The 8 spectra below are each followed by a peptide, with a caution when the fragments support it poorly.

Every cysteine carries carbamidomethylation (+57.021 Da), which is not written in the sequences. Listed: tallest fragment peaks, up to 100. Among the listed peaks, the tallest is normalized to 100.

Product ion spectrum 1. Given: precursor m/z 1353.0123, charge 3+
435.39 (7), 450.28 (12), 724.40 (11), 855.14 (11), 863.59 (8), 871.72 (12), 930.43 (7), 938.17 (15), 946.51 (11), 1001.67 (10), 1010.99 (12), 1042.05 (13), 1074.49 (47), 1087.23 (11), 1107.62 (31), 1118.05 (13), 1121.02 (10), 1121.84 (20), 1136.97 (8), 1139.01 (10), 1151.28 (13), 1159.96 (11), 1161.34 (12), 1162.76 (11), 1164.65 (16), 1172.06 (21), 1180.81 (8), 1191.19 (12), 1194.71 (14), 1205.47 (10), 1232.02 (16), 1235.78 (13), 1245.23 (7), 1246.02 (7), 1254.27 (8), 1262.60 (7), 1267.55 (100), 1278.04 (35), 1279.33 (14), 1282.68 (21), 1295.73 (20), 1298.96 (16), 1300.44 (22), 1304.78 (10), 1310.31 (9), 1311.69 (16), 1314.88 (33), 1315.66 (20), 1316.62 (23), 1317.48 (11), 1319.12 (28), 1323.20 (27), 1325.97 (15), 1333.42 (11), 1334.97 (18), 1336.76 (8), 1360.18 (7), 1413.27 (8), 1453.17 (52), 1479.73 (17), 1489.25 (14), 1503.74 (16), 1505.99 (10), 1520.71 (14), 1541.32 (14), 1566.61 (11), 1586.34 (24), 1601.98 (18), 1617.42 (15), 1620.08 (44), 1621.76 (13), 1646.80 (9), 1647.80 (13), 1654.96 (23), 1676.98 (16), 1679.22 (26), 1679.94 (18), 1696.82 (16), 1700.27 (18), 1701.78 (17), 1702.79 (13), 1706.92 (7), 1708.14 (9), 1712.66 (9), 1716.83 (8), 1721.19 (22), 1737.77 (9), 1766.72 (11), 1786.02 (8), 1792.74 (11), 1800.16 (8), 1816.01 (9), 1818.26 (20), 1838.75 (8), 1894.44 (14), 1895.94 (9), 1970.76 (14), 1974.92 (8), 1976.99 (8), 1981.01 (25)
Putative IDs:
- TVTISPTPGEGVDGLDYLPGLTILGSGYDVLNGYYADPR as its M+1 isotope (confidence 40%)
Identified fragments: 1282.68: y11, 1646.80: y15, 1121.02: y21^2, 1316.62: y24^2 +DYL, 1601.98: y30^2, 1679.22: y32^2 +PG, 1311.69: b14, 1816.01: b18, 1042.05: b21^2 +PGL, 1278.04: b26^2, 1800.16: b35^2

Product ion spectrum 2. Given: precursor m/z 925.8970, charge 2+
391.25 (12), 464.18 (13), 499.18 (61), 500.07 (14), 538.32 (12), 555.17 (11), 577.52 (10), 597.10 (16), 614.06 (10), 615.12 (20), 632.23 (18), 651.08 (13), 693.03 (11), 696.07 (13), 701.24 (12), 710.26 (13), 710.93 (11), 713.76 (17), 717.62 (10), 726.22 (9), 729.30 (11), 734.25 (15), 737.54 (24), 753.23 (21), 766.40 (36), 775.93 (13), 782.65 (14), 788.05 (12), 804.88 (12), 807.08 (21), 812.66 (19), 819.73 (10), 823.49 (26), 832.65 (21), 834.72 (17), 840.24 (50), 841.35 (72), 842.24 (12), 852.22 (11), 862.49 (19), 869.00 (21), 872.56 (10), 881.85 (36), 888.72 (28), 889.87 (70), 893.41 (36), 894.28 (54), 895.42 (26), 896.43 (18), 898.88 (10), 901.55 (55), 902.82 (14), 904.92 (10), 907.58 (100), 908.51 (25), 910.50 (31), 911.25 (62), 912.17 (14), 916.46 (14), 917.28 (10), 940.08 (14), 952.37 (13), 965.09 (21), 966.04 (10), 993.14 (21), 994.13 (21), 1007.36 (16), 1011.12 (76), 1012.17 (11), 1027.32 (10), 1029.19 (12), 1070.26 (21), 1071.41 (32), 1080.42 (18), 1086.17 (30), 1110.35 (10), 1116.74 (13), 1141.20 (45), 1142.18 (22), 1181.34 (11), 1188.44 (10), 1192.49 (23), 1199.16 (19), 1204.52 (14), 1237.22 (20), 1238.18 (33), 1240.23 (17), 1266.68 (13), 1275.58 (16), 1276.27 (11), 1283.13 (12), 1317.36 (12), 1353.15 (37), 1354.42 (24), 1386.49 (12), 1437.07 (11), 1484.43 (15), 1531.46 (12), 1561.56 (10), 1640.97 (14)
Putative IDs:
- M(ox)GYENVDDAPEDPVQR (confidence 99%)
Identified fragments: 499.18: y4, 614.06: y5 +D, 840.24: y7 +PE, 911.25: y8 +A, 1141.20: y10 +DD, 1354.42: y12 +NV, 852.22: y15^2 +GYE, 940.08: b8, 1011.12: b9 +A, 1237.22: b11 +PE, 597.10: y5-17, 894.28: y8-17, 693.03: b6-17, 807.08: b7-18, 993.14: b9-18, 1531.46: b14-17, 500.07: y4 M+1, 895.42: y8-17 M+1, 912.17: y8 M+1, 1012.17: b9 M+1, 1142.18: y10 M+1

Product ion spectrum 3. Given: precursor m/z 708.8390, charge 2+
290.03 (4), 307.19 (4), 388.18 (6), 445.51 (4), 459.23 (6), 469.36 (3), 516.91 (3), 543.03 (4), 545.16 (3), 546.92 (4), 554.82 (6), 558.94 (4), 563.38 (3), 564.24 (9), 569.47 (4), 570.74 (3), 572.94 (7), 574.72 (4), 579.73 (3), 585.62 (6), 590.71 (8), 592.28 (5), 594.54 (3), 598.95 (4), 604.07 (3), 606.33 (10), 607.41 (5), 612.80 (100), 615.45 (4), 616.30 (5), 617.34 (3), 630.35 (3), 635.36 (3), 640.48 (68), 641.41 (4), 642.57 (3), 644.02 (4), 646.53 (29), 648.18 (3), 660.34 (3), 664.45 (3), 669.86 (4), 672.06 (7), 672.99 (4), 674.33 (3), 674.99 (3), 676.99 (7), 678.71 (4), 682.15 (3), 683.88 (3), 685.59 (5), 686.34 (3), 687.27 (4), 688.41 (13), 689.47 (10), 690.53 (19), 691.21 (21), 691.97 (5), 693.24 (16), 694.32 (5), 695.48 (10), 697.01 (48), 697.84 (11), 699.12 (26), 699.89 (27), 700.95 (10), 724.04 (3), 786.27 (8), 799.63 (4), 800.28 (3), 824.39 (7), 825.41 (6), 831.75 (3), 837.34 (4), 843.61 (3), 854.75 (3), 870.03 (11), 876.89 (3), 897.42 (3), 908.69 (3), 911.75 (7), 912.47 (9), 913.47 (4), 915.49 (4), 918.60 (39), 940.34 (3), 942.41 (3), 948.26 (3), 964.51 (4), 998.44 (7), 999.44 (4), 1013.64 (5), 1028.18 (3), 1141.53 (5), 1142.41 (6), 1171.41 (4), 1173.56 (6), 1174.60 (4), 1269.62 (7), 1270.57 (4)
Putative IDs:
- AFAQSSMSM(ox)ALQK as its M+1 isotope (confidence 90%)
- AFAQSSM(ox)SMALQK as its M+1 isotope (confidence 10%)
Identified fragments (top candidate): 388.18: y3 +LQK, 459.23: y4 +A, 606.33: y5 +M(ox), 693.24: y6 +S, 824.39: y7 +M, 998.44: y9 +SS, 290.03: b3 +AFA, 592.28: b6 +QSS, 1141.53: b11, 1269.62: b12 +Q, 940.34: b9-17, 564.24: a6 or y10^2, 699.12: prec-18^2, 607.41: y5 M+1, 694.32: y6 M+1, 999.44: y9 M+1, 1270.57: b12 M+1

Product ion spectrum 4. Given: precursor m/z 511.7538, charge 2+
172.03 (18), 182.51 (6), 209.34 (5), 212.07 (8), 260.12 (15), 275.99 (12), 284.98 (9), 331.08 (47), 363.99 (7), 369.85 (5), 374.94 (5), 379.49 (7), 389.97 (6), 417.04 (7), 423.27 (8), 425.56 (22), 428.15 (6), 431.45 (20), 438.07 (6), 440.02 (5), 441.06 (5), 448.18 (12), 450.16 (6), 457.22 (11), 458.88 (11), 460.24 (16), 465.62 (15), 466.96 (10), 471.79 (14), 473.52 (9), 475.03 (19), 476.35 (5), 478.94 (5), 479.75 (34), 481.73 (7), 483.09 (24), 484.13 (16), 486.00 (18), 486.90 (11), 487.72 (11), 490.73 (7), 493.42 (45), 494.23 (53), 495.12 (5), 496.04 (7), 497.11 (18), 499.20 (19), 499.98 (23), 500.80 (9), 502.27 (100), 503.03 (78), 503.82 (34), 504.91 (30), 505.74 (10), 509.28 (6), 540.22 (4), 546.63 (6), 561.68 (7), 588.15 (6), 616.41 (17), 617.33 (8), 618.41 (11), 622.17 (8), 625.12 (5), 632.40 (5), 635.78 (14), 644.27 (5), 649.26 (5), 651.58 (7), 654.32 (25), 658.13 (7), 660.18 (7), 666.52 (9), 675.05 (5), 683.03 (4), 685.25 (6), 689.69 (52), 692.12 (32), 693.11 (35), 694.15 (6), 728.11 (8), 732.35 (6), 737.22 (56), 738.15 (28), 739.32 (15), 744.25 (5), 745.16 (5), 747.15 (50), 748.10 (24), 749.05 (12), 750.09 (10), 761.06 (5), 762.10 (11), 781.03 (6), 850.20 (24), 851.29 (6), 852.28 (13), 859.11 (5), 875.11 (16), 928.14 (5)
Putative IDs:
- GNIDM(ox)TNIK as its M+1 isotope (confidence 99%)
Identified fragments: 260.12: y2 +IK, 475.03: y4 +TN, 622.17: y5 +M(ox), 737.22: y6 +D, 850.20: y7 +I, 425.56: y7^2, 172.03: b2 +GN, 284.98: b3 +I, 762.10: b7, 875.11: b8 +I, 744.25: b7-18, 502.27: prec-18^2, 738.15: y6 M+1, 851.29: y7 M+1

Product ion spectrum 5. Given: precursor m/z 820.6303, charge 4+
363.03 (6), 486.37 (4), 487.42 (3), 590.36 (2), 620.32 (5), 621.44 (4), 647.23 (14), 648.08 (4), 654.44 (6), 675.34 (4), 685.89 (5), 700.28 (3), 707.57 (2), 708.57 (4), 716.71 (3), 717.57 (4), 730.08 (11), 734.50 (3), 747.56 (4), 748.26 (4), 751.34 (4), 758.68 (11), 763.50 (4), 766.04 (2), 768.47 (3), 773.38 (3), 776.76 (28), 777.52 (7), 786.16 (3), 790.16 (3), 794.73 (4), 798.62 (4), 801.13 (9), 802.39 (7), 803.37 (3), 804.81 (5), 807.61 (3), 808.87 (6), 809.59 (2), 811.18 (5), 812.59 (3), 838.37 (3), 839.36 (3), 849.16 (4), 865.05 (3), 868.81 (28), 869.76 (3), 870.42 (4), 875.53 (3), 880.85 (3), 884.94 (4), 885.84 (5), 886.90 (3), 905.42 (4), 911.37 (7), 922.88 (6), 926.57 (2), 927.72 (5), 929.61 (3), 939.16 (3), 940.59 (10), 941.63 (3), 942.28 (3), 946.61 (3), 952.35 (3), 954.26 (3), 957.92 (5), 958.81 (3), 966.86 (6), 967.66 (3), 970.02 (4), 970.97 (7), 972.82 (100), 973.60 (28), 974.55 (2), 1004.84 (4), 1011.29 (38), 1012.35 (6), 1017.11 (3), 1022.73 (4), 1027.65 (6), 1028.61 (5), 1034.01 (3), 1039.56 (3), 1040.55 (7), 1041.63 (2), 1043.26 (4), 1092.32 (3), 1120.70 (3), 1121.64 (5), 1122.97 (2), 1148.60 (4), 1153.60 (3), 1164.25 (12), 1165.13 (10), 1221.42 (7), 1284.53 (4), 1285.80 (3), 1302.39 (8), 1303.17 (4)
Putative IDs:
- CSDPSQYISWDGLHPTESFAEHIASAMLK as its M+2 isotope (confidence 98%)
Identified fragments: 620.32: y6, 870.42: y8 +HI, 1164.25: y21^2, 776.76: y21^3, 1302.39: y23^2 +YI, 868.81: y23^3, 940.59: y25^3 +SQ, 972.82: y26^3 +P, 1011.29: y27^3 +D, 363.03: b3 +CSD, 675.34: b6 +PSQ, 838.37: b7 +Y, 647.23: y18^3 or a6

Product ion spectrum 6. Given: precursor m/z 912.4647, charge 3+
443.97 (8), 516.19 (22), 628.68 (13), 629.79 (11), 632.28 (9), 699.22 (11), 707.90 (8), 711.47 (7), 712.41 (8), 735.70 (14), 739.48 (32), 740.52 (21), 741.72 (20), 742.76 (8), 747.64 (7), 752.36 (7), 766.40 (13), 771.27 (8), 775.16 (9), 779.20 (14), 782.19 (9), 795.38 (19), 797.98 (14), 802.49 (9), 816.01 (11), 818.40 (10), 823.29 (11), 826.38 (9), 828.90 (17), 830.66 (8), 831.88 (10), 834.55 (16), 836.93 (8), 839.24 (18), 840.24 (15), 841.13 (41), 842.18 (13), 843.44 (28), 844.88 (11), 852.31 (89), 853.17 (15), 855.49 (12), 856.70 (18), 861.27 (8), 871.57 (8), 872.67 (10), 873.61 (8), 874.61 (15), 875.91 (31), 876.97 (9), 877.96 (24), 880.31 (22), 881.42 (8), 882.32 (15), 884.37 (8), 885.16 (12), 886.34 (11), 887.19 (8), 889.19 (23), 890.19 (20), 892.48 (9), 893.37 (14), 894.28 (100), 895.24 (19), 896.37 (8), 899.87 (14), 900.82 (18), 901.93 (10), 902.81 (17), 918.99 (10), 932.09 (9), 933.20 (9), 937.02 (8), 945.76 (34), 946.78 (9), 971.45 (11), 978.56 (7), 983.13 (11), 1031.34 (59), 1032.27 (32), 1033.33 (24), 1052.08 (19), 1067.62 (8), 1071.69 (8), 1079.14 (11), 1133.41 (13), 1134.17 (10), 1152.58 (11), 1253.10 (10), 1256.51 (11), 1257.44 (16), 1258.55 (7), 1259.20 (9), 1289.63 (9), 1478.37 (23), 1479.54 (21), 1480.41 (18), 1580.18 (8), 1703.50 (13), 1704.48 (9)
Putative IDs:
- RPILVHSEVPQPSEEQEFSLEQR as its M+1 isotope (confidence 60%)
Identified fragments: 632.28: y5, 739.48: y12^2, 852.31: y14^2 +PQ, 752.36: y19^3, 1289.63: y22^2 +PIL, 1031.34: b9, 1256.51: b11 +PQ, 978.56: b17^2, 1052.08: b18^2 +F, 841.13: b15-18^2, 1032.27: b9 M+1

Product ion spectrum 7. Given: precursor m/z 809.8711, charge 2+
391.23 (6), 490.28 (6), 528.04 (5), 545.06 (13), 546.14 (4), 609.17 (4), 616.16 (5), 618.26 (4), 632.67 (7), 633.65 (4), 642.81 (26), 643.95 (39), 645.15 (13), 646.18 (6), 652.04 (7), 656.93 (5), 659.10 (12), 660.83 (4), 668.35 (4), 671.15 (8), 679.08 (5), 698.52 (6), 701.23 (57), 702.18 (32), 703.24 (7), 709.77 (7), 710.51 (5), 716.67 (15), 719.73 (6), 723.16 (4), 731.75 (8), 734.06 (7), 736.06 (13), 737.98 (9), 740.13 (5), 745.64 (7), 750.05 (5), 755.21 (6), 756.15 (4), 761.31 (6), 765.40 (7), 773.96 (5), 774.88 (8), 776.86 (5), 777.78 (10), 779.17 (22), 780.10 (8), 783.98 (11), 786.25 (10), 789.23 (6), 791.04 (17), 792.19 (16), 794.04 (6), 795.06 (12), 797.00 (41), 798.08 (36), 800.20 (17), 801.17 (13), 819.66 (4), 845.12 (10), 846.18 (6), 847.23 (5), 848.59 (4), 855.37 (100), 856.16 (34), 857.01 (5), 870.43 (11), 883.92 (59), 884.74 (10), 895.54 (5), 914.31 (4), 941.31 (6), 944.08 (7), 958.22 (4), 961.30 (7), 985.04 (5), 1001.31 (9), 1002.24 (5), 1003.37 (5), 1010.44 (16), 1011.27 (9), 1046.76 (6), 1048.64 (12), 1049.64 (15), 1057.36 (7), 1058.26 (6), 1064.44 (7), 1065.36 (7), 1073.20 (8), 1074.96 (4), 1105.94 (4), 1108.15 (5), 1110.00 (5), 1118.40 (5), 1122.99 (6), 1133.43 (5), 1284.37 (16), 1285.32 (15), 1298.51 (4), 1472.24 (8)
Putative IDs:
- EGFPDAGVWNPWDK as its M+1 isotope (confidence 80%)
Identified fragments: 545.06: y4, 659.10: y5 +N, 845.12: y6 +W, 1001.31: y8 +GV, 1284.37: y11 +PDA, 642.81: y11^2, 716.67: y12^2 +F, 1073.20: b10, 755.21: b8-18, 941.31: b9-18, 800.20: prec-18^2, 846.18: y6 M+1, 1002.24: y8 M+1, 1285.32: y11 M+1

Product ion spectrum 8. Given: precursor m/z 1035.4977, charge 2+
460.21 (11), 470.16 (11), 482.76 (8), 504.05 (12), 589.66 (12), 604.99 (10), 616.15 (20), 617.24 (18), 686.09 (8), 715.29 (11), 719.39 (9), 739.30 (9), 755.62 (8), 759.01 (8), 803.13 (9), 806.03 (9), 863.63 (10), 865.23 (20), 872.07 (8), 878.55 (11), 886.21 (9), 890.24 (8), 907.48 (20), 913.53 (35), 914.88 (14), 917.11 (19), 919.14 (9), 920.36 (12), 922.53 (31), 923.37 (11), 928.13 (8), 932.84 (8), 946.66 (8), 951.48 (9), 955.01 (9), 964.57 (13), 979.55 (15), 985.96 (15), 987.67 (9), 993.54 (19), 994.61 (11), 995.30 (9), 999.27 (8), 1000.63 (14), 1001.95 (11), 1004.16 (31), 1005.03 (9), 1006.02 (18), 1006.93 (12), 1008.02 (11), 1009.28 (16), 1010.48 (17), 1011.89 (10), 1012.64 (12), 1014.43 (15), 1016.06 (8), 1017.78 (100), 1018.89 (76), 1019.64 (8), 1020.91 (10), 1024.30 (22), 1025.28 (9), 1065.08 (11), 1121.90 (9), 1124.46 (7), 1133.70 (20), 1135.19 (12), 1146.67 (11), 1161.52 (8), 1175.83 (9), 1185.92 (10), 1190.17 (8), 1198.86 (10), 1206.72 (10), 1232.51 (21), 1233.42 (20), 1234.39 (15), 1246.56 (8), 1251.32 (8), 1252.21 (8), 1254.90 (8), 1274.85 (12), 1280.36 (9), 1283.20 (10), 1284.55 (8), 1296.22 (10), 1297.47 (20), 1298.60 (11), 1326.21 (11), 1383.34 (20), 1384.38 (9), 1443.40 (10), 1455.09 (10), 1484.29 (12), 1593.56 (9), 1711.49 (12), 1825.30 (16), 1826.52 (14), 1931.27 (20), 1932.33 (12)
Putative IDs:
- LLNGSSDSYEN(deam)SSVGVVDVK (confidence 65%)
Identified fragments: 460.21: y4, 616.15: y6 +GV, 715.29: y7 +V, 1004.16: y10 +N(deam)SS, 1383.34: y13 +SYE, 865.23: y17^2, 922.53: y18^2 +N, 913.53: y18-18^2, 919.14: b9-18, 920.36: b9-17, 1251.32: b12-17, 1593.56: b16-17, 1005.03: y10 M+1, 1252.21: b12-17 M+1, 1384.38: y13 M+1

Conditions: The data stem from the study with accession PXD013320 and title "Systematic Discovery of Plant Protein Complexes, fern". The sample was taken from Ceratopteris richardii. Native protein complexes of fern (Ceratopteris richardii) frond extract were separated by size exclusion chromatography to profile co-fractionating proteins. Runs are consecutive fractions of a single separation, with no treatment comparison. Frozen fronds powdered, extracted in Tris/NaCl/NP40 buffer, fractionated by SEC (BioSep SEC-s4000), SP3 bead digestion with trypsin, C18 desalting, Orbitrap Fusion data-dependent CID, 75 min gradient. Proteins were proteolysed with trypsin. Analysis was carried out on Orbitrap Fusion. MS2 resolution: low (0.5 m/z tolerance).